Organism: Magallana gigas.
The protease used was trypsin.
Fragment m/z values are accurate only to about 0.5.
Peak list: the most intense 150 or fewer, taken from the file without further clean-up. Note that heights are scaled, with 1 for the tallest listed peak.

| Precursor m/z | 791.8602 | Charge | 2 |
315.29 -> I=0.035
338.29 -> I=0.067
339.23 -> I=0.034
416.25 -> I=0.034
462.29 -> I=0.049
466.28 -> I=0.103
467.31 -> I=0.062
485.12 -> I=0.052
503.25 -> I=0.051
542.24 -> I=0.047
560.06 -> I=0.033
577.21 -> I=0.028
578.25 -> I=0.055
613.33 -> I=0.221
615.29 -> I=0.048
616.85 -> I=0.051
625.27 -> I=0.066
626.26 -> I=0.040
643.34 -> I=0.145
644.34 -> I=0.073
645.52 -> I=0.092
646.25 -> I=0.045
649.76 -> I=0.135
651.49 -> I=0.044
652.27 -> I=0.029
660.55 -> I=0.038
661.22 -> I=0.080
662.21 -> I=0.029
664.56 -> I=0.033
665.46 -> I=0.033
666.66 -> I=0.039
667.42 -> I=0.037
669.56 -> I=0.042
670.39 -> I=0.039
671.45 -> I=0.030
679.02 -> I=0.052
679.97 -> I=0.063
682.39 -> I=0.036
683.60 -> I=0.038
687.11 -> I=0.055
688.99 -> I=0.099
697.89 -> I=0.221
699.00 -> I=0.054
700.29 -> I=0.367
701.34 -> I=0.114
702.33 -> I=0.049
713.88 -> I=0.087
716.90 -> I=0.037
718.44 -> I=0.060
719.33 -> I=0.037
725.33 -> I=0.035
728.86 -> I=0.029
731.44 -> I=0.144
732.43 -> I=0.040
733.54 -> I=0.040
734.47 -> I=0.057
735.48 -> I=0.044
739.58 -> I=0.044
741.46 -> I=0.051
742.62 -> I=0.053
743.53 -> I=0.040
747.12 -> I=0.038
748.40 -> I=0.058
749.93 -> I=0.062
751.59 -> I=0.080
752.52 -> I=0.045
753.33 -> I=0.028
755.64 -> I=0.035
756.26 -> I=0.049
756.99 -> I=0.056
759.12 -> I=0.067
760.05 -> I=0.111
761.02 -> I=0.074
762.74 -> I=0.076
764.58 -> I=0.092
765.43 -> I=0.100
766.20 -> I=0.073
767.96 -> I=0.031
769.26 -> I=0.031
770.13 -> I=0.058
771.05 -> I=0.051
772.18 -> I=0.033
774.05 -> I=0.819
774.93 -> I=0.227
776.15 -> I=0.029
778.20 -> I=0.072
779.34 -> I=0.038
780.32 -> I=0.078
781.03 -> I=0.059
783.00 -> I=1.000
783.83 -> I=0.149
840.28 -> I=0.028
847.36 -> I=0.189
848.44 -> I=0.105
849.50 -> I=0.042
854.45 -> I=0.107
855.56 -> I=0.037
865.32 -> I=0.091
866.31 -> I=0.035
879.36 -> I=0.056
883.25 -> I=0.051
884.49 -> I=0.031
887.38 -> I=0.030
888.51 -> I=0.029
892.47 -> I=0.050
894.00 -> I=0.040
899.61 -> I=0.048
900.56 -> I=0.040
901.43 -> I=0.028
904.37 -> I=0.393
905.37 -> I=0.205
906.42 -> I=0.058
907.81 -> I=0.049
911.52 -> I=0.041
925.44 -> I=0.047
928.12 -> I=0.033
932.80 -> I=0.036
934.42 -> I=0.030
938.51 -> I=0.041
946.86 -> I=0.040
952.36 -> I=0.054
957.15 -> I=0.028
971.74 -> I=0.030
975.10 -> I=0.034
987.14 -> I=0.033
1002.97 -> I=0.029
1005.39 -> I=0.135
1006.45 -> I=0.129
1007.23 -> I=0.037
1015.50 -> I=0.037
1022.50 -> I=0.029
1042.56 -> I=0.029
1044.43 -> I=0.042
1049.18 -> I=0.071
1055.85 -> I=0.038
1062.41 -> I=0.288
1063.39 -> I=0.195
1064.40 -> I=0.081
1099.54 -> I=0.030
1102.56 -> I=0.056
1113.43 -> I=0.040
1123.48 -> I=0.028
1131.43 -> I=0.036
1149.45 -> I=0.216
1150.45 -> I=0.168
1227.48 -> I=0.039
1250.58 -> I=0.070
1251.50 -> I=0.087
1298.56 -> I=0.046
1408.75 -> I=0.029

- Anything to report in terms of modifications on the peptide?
  No modifications to list.

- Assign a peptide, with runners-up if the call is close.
  TSGSTSGTGFSFQYR, 0.99

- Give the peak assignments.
  466.28 = y3 | 578.25 = b7 | 613.33 = y4 | 661.22 = b8-H2O | 662.21 = b8-H2O isotope | 688.99 = y13-H2O++ | 697.89 = y13++ | 700.29 = y5 | 701.34 = y5 isotope | 783.00 = p-H2O++ | 847.36 = y6 | 848.44 = y6 isotope | 865.32 = b10-H2O | 866.31 = b10-H2O isotope | 883.25 = b10 | 887.38 = y7-NH3 | 904.37 = y7 | 905.37 = y7 isotope | 952.36 = b11-H2O | 1005.39 = y8 | 1044.43 = y9-H2O | 1062.41 = y9 | 1063.39 = y9 isotope | 1131.43 = y10-H2O | 1149.45 = y10 | 1150.45 = y10 isotope | 1227.48 = b13-H2O | 1250.58 = y11

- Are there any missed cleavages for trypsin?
  No missed sites.

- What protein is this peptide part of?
  Fibropellin-1 (CGI_10027449, K1QDS6), residues 398 to 412; the same sequence is also encoded elsewhere (other genes: 1).

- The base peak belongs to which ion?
  For m/z 783.00, the assignment is p-H2O++: the whole peptide after loss of water.

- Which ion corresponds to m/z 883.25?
  What appears at m/z 883.25 is b10, namely the first 10 residues (TSGSTSGTGF), charge 1+.